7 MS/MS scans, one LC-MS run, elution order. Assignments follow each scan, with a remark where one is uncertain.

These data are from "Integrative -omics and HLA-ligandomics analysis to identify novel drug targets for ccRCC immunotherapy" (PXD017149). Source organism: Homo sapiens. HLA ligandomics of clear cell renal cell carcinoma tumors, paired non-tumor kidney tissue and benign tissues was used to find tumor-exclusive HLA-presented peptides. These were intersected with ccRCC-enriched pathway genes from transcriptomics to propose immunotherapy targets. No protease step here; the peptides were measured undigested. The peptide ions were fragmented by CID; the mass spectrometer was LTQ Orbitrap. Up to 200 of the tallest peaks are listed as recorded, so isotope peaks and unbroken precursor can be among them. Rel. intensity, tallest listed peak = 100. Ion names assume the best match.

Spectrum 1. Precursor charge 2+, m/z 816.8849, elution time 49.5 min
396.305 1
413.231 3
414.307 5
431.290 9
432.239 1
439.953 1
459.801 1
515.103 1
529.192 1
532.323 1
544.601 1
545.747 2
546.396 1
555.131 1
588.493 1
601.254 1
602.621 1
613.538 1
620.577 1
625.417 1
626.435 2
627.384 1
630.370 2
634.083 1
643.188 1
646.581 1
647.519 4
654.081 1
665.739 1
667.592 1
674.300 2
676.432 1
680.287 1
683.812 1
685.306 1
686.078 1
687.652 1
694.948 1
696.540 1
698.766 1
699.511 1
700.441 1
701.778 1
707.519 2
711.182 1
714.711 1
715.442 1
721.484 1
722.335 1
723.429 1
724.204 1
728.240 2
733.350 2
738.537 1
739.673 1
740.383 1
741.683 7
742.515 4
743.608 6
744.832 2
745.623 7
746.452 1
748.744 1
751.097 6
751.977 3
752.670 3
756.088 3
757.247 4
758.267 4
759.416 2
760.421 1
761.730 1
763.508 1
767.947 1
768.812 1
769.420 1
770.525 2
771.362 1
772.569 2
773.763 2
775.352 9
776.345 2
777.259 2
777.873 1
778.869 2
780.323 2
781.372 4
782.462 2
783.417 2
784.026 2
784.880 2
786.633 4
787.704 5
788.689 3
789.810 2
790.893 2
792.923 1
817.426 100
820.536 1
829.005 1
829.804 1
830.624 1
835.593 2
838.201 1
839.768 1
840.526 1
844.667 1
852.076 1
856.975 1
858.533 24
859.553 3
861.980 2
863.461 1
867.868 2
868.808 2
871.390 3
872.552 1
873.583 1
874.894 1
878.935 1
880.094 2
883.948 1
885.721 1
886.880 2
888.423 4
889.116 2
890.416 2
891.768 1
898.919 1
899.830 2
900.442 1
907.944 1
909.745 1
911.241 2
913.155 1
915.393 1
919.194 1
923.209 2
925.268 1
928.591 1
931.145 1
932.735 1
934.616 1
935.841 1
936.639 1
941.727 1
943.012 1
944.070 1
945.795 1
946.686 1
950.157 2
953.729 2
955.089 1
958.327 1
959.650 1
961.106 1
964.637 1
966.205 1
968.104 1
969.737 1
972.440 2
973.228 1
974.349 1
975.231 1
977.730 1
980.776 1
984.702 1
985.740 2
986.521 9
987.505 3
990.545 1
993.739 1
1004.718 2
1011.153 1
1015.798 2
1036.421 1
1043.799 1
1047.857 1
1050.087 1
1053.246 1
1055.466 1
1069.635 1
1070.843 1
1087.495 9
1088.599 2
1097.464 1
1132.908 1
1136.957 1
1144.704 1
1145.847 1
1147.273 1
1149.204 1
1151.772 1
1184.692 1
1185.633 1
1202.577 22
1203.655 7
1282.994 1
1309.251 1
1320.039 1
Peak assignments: y7 (775.352); y8 (888.423); b6 (674.300); b9 (986.521); b11 (1202.577); y5-NH3 (529.192); y7-NH3 (758.267); y8-NH3 (871.390); y7 13C (776.345)
Peptide matches:
#1 DPTGRFAIQTDPNSN 75%

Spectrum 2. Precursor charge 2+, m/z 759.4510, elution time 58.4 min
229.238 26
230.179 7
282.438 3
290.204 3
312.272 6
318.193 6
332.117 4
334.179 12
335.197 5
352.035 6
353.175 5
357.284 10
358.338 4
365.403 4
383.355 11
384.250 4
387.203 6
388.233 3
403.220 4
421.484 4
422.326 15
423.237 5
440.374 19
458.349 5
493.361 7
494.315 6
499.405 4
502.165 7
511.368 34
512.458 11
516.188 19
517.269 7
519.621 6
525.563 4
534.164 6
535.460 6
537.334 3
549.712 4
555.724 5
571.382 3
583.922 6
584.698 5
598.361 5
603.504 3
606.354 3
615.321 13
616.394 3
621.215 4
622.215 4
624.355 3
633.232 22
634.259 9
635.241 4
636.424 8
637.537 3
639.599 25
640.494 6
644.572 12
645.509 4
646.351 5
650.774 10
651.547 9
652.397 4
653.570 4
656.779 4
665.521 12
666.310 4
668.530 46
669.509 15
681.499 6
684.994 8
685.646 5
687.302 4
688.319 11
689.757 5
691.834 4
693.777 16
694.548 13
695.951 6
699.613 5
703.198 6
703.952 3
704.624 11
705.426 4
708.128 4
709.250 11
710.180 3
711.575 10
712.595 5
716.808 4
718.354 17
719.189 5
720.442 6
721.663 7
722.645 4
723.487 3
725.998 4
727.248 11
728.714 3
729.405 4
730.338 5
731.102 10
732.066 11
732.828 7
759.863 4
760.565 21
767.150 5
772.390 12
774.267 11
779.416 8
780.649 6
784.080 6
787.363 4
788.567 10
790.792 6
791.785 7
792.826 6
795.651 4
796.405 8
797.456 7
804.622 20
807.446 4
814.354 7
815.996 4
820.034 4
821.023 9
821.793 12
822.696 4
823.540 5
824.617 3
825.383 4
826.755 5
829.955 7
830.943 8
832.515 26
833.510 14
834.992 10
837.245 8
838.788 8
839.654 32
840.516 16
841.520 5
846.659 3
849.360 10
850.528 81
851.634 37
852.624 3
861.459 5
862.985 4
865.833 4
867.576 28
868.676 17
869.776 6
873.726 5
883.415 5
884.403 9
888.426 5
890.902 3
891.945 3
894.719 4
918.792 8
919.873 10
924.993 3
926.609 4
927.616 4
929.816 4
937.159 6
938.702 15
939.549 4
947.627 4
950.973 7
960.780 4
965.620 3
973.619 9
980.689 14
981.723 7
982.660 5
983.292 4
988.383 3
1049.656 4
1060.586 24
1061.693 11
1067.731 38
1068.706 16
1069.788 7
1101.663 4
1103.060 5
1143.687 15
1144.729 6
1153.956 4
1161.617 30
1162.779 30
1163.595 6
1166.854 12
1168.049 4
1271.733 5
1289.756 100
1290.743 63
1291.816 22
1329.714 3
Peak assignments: y5 (571.382); y8 (867.576); y9 (980.689); b7 (779.416); b10 (1060.586); b11 (1161.617); b12 (1289.756); y8-NH3 (850.528); y10-H2O (1049.656); b12-H2O (1271.733); b12 13C (1290.743)
Peptide matches:
#1 TSYVSLKAPLTKPL 90%
Modifications: none; Theoretical neutral mass: 1516.8865 Da

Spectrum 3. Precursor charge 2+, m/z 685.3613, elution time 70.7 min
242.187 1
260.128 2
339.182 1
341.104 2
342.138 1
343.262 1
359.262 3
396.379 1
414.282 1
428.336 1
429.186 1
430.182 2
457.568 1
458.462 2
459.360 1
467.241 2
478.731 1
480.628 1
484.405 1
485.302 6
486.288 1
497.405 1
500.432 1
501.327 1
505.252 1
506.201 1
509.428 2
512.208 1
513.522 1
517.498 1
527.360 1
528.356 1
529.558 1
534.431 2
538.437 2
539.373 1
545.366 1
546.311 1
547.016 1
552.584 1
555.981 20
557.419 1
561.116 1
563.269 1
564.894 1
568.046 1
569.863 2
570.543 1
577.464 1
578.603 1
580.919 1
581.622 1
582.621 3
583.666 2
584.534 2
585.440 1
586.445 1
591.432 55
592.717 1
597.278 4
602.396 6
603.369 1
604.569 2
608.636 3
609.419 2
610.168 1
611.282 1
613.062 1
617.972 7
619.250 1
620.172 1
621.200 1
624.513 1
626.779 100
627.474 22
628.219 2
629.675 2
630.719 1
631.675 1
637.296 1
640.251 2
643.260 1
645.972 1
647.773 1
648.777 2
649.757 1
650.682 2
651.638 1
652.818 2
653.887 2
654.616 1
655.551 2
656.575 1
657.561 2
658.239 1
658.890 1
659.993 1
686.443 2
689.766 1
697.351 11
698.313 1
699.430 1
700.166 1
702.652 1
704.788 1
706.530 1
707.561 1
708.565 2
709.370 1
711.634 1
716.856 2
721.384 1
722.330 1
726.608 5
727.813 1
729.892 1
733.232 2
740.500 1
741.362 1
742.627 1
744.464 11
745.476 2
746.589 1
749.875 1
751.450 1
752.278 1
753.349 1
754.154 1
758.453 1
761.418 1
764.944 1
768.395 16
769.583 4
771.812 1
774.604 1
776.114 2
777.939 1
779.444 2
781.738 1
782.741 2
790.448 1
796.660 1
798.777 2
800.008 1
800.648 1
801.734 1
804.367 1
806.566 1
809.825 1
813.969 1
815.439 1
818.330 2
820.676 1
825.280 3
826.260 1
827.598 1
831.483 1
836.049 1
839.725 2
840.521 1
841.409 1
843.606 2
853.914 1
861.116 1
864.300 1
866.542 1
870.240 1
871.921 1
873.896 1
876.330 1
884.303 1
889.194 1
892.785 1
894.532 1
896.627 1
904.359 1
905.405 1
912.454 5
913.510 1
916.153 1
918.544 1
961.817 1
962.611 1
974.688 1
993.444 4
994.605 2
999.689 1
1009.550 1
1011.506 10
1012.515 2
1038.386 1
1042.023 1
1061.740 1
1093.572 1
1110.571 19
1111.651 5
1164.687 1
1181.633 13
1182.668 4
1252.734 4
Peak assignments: y9 (744.464); b7 (697.351); b8 (768.395); b10 (912.454); b11 (1011.506); b12 (1110.571); b13 (1181.633); b12-NH3 (1093.572); y9 13C (745.476); b11 13C (1012.515)
Peptide matches:
#1 NPPSMVAAGSVVAAV 90%
Modifications: none; Theoretical neutral mass: 1368.7071 Da

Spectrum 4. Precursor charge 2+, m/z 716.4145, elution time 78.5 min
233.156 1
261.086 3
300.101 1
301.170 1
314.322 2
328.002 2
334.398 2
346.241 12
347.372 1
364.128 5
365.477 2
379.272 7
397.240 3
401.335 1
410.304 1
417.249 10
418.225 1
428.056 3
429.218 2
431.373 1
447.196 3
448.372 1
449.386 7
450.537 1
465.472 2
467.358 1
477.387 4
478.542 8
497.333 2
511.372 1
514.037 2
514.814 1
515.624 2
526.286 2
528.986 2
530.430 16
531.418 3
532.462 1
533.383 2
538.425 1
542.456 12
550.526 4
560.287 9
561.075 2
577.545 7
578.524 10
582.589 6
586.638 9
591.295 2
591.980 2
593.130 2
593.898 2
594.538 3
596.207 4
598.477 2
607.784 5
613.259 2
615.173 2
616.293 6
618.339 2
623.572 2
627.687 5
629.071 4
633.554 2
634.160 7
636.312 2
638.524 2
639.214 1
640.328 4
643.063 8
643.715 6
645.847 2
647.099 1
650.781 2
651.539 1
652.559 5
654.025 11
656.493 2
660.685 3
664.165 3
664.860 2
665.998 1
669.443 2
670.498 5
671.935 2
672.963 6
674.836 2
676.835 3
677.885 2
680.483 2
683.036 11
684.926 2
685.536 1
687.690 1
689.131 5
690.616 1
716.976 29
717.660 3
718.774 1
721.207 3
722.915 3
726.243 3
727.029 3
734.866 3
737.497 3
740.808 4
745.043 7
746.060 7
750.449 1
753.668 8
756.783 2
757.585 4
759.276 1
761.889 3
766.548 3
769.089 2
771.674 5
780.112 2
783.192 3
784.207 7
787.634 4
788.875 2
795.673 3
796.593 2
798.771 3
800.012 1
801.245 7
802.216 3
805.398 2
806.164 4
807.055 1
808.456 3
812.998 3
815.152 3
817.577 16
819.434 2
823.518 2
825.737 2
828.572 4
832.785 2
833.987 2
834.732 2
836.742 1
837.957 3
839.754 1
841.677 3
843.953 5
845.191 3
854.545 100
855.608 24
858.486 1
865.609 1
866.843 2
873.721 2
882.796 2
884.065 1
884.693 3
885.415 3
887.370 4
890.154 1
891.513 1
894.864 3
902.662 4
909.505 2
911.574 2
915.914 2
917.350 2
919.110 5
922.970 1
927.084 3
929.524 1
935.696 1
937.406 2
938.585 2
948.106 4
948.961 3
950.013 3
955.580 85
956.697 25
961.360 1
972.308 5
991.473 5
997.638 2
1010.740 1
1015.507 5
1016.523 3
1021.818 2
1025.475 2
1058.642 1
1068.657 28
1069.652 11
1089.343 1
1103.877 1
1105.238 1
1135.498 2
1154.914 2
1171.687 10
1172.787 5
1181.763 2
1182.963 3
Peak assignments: y3 (417.249); y8 (955.580); y9 (1068.657); y10 (1181.763); b10 (1171.687); b5-H2O (560.287); y9 13C (1069.652)
Peptide matches:
#1 YSIITPNILRLE 90%
Modifications: none; Theoretical neutral mass: 1430.8133 Da

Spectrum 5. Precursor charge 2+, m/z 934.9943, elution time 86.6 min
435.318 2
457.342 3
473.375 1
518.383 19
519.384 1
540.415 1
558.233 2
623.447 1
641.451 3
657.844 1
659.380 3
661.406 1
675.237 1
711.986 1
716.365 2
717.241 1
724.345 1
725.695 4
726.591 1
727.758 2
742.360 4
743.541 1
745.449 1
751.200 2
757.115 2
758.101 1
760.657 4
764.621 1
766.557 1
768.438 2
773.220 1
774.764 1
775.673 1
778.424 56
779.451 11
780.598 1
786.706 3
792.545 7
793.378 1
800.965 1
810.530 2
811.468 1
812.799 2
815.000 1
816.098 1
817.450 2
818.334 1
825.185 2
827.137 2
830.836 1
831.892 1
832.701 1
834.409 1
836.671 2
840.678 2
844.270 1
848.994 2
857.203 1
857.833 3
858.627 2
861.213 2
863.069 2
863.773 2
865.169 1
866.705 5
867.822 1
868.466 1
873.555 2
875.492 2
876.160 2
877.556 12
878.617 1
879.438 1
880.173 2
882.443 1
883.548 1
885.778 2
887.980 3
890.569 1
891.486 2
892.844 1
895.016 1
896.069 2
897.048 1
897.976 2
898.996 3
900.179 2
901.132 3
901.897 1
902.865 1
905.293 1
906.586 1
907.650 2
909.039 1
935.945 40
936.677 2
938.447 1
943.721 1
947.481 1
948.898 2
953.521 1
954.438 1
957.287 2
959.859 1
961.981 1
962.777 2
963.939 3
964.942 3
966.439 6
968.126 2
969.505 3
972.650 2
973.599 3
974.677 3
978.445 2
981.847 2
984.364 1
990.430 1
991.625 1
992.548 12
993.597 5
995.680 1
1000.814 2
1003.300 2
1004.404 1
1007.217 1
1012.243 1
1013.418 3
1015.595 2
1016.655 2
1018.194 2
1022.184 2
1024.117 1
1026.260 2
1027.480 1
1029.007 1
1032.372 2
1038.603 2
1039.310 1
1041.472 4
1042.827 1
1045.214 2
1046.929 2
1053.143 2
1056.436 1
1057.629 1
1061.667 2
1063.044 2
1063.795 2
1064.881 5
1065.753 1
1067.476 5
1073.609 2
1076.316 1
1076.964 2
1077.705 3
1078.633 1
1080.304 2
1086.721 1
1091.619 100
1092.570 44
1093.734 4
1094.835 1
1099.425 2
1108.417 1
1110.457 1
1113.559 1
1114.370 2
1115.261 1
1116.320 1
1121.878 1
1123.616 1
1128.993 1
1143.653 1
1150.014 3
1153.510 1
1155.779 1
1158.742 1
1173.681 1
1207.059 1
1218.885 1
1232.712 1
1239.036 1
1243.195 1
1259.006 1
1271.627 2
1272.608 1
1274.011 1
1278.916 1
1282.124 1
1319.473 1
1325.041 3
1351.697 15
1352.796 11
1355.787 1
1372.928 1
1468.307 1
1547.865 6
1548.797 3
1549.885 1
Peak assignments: y7 (778.424); y14 (1549.885); b8 (992.548); b9 (1091.619); b13 (1547.865); b15++ (875.492); b9-H2O (1073.609)
Peptide matches:
#1 YRDPFLSLVPYPVTTT 75%

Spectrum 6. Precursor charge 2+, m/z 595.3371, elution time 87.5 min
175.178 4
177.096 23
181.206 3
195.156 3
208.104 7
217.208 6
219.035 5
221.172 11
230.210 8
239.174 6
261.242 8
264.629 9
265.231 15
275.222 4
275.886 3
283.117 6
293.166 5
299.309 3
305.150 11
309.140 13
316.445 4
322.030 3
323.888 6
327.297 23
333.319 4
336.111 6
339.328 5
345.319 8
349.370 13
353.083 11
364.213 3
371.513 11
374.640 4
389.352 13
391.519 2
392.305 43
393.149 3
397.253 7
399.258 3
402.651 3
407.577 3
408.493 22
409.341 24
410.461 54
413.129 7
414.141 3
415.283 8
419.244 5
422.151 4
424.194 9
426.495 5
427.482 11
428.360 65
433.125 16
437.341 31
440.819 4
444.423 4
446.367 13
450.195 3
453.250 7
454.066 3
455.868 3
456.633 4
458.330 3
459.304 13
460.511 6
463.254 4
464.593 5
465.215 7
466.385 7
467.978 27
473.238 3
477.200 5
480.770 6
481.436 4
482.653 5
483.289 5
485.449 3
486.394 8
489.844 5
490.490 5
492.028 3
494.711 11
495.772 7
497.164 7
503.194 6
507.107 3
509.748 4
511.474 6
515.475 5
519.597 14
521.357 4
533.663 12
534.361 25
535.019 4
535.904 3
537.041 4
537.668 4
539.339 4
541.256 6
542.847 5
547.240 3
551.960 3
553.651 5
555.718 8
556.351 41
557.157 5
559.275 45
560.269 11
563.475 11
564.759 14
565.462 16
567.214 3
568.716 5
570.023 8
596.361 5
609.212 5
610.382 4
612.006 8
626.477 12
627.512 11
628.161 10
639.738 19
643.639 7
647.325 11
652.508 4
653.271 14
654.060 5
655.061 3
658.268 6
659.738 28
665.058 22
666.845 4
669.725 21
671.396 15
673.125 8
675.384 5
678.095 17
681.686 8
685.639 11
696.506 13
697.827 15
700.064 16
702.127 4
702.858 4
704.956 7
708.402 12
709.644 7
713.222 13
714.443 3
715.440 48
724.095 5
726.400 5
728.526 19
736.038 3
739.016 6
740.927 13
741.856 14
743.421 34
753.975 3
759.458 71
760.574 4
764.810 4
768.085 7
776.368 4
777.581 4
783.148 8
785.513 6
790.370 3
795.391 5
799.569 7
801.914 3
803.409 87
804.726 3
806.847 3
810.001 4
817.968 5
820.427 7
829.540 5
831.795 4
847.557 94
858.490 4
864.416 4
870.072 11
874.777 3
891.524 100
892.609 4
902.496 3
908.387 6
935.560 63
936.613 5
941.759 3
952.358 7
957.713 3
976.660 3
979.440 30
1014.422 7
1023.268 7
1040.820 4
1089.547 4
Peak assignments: no ion series assigned
Peptide matches: unknown

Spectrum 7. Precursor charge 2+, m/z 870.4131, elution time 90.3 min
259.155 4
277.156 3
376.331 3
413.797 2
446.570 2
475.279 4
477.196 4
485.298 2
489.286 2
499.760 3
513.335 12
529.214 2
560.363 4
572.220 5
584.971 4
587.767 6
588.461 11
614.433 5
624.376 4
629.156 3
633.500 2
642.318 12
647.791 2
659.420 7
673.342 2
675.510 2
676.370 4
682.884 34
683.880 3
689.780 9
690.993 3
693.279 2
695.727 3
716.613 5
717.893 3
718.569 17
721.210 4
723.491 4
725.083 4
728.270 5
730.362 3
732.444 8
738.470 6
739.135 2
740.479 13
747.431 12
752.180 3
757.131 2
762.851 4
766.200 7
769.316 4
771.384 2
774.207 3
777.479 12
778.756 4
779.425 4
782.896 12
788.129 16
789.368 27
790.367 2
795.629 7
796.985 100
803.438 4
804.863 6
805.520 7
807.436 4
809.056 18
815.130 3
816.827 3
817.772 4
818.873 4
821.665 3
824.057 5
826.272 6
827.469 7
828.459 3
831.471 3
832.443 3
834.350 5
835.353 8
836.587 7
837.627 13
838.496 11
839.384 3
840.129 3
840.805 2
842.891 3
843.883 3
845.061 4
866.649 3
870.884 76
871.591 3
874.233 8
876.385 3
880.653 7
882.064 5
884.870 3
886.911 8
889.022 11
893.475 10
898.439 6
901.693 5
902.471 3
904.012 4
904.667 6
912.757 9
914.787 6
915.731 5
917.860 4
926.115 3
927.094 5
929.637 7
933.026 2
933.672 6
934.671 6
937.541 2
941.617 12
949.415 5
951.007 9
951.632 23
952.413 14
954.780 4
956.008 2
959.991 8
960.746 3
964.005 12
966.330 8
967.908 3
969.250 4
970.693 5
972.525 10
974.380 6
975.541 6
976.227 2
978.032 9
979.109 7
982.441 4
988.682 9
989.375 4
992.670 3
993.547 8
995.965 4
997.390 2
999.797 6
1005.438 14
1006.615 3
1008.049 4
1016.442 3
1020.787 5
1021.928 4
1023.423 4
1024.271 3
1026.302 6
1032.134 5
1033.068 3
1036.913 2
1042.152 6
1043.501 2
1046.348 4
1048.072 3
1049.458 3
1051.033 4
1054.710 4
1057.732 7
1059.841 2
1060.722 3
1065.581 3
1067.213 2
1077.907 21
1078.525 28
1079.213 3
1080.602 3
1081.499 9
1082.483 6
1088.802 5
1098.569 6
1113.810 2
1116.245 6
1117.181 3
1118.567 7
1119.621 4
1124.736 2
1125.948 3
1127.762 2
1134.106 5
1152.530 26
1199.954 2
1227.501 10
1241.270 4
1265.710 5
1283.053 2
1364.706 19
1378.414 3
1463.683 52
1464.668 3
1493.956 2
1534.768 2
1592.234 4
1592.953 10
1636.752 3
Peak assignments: y6 (789.368); y7 (952.413); y8 (1081.499); y9 (1152.530); b4 (475.279); b9 (1098.569); b11 (1364.706); b12 (1463.683); b9-H2O (1080.602); y6 13C (790.367); b12 13C (1464.668)
Peptide matches:
#1 VDFLIAEYFEHVEE 90%
Modifications: none; Theoretical neutral mass: 1738.8090 Da